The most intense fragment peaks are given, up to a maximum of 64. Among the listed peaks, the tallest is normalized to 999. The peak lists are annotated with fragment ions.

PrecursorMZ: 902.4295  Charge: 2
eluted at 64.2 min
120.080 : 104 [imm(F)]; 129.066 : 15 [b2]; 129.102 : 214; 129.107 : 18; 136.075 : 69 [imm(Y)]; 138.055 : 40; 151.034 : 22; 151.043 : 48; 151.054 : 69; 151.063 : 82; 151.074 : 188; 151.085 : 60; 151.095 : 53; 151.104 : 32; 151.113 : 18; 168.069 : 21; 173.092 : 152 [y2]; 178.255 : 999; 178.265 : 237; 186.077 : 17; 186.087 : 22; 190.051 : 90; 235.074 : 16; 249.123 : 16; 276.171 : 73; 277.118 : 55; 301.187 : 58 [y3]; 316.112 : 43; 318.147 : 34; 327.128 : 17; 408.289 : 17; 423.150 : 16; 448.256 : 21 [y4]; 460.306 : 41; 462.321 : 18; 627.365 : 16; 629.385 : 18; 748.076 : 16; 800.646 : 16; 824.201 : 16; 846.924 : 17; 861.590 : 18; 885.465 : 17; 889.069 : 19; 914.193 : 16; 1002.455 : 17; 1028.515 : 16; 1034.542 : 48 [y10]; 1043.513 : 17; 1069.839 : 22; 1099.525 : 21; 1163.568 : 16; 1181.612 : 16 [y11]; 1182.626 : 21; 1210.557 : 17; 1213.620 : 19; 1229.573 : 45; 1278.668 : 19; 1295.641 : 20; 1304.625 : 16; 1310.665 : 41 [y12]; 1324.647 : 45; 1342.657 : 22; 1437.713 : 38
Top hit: AGSDYEFTEGTVVFKPG
Chance of being right: 0.90
Modifications: none; Mass error: +4.5 ppm; Matched intensity: 14%; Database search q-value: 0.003; Organism: Homo sapiens; Order not shown by the fragments: A1-G2, S3-Y5, T8-V13, P16-G17

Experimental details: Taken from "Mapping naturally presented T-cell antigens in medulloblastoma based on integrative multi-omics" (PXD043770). This one is from Homo sapiens. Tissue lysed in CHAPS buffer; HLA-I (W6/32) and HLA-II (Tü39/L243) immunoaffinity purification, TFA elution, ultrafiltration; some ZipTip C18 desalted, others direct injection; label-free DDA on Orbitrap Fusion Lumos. Proteolytic digestion was not part of the sample preparation. The fragmentation method was HCD, and the measurements were made on Orbitrap Fusion Lumos.